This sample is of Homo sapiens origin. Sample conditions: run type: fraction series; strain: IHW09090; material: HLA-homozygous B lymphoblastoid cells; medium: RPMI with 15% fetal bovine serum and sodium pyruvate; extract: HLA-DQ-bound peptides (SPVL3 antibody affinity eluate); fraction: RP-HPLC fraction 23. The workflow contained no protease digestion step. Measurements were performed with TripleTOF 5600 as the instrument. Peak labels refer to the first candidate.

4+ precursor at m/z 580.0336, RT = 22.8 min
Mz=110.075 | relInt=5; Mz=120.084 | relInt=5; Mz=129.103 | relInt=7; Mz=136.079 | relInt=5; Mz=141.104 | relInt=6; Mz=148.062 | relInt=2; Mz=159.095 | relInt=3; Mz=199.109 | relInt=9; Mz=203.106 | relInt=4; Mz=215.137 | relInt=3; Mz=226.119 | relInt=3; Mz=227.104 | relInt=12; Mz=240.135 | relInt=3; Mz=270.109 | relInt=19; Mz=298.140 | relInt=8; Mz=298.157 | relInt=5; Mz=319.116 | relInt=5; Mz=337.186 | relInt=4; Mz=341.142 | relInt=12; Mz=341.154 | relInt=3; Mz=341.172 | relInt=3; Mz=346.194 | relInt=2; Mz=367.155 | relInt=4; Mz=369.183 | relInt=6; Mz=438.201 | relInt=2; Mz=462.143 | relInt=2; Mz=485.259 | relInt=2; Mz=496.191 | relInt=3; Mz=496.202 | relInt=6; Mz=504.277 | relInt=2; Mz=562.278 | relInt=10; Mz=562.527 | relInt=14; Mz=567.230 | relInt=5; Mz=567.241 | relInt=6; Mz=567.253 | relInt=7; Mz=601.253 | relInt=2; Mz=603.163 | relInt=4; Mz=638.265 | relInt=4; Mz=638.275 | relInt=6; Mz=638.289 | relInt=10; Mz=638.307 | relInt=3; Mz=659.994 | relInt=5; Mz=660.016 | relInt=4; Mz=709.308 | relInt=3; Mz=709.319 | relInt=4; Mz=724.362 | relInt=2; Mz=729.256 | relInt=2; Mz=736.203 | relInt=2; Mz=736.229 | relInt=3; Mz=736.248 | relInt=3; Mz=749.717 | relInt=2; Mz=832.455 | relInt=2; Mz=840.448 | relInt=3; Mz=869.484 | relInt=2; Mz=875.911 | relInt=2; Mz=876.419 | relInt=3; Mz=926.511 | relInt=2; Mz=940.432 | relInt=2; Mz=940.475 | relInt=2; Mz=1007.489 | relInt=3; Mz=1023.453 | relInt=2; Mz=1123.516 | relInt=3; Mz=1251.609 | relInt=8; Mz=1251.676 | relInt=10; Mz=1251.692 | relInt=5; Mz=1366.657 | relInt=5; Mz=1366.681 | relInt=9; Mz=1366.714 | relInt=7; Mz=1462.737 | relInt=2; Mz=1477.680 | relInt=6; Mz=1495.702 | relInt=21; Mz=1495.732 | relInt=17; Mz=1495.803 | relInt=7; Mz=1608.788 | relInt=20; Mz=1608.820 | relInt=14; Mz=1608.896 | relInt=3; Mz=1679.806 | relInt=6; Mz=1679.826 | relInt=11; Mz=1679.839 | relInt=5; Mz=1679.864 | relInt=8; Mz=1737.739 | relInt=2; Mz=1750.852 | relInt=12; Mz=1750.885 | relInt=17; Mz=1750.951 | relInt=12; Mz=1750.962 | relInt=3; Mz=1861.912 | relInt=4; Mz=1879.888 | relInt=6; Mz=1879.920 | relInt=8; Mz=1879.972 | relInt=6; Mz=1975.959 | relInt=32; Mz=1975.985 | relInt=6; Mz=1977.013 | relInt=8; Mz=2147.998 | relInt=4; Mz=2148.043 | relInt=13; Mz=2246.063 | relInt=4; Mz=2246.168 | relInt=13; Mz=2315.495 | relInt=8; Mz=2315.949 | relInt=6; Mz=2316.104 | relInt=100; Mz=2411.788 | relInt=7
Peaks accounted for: {"y12": 1495.732, "y15": 1750.885, "y13": 1608.820, "y20++++ isotope": 562.527, "b4": 341.142, "y20++++": 562.278, "y10": 1251.676, "y11": 1366.681, "y17": 1977.013, "y16": 1879.920, "b7": 638.275, "b6": 567.241, "a2": 141.104, "y14": 1679.839, "b8": 709.319, "y16-H2O": 1861.912, "y20": 2246.063, "y8-NH3": 1007.489, "b3": 226.119, "y16++": 940.475, "y1": 148.062, "b5": 438.201}
Matches:
#1 APGDPEAALEDNLARIRENHE (99%)
Modifications: none
Molecular formula: C96H153N31O36
Theoretical neutral mass: 2316.1095 Da
Precursor mass error: -1.8 ppm
Explained intensity: 23%
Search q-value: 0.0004
Measured neutral mass: 2316.105 Da